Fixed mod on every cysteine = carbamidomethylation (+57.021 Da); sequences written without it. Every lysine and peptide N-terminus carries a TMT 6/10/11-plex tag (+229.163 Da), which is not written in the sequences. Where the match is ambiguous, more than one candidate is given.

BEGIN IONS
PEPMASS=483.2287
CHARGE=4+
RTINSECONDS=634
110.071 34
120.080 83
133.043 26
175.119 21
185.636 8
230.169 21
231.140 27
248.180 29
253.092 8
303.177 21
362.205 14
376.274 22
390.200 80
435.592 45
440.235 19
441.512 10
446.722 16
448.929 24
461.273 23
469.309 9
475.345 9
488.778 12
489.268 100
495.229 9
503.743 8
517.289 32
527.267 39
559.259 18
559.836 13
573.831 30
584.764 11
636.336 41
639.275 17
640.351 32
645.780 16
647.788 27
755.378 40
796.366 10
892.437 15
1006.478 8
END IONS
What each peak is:
175.119  y1
303.177  y2
440.235  y3
527.267  y4
640.351  y5
755.378  y6
892.437  y7
446.722  y7^2+
1006.478  y8
503.743  y8^2+
647.788  y10^2+
390.200  b1
489.268  b2
636.336  b3
796.366  b4
645.780  b8^2+
495.229  y8-NH3^2+
559.259  y9-NH3^2+
639.275  y10-NH3^2+
362.205  a1
461.273  a2
253.092  HD internal
110.071  immonium H
120.080  immonium F
133.043  immonium C(cam)
230.169  whole tag
Sequences that fit:
  CVFCQNHDISHQR, very strong, 99%
PTMs: only the fixed ones; Molecular formula: C77[13C]4H125N26[15N]O24S2; Matched intensity: 73%; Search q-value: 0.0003; Protein's organism: Chaetomium thermophilum; Measured neutral mass: 1928.886 Da; Residues whose order the peaks leave open: none

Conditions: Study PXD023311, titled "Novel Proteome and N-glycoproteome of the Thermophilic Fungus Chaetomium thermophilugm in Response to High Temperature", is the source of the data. The sample was sourced from Thermochaetoides thermophila. Sample conditions: strain: CGMCC 3.17990; material: mycelium; medium: CCM medium; time: 3 days growth; temperature: 30, 50 and 55 °C mixed in one TMT set; fraction: 7. Peptides were generated by digestion with trypsin. The instrument in this experiment was Q Exactive Plus; ions were fragmented by HCD.